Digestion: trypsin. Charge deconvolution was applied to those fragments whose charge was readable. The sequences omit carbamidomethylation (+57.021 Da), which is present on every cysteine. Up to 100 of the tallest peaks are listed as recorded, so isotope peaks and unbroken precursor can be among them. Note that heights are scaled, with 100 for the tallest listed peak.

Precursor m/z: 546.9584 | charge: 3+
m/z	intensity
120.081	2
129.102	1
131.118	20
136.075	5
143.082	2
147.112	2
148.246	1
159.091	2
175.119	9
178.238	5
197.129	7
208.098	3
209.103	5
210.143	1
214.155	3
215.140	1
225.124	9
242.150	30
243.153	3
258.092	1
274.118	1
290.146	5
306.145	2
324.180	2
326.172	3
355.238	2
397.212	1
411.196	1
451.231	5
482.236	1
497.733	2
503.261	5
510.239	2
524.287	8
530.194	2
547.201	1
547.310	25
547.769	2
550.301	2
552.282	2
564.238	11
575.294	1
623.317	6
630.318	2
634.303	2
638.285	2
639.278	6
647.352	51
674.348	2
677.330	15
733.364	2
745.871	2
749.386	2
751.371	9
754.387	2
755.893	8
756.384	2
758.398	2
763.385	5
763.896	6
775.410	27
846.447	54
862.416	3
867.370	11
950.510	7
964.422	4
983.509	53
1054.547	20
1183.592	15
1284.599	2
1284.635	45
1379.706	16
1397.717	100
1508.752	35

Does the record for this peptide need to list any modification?
No, none to report.

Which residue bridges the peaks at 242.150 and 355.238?
The separation is 113.088, consistent with leucine or isoleucine (L/I) at residue mass 113.084.

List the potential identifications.
LQLTEAHAQPVFER
Match probability: 0.99

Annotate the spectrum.
120.081 -> immonium F | 175.119 -> y1 | 197.129 -> internal PV | 209.103 -> internal AH | 214.155 -> a2 | 215.140 -> internal LT | 225.124 -> b2-17 | 242.150 -> b2 | 243.153 -> b2 iso1 | 324.180 -> y5^2+ | 355.238 -> b3 | 397.212 -> b7^2+ | 451.231 -> y3 | 550.301 -> y4 | 634.303 -> y11-17^2+ | 647.352 -> y5 | 754.387 -> y13-18^2+ | 763.385 -> y13^2+ | 775.410 -> y6 | 846.447 -> y7 | 983.509 -> y8 | 1054.547 -> y9 | 1183.592 -> y10 | 1284.635 -> y11 | 1379.706 -> y12-18 | 1397.717 -> y12 | 1508.752 -> y13-17

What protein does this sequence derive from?
N-alpha-acetyltransferase 15, NatA auxiliary subunit-like isoform X1 (LOC113500141, A0A7E5W8V7, Trichoplusia ni), residues 295 to 308.

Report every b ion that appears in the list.
b2, b3 and b7.

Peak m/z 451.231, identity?
m/z 451.231 corresponds to y3, i.e. the last 3 residues (FER), charge 1+.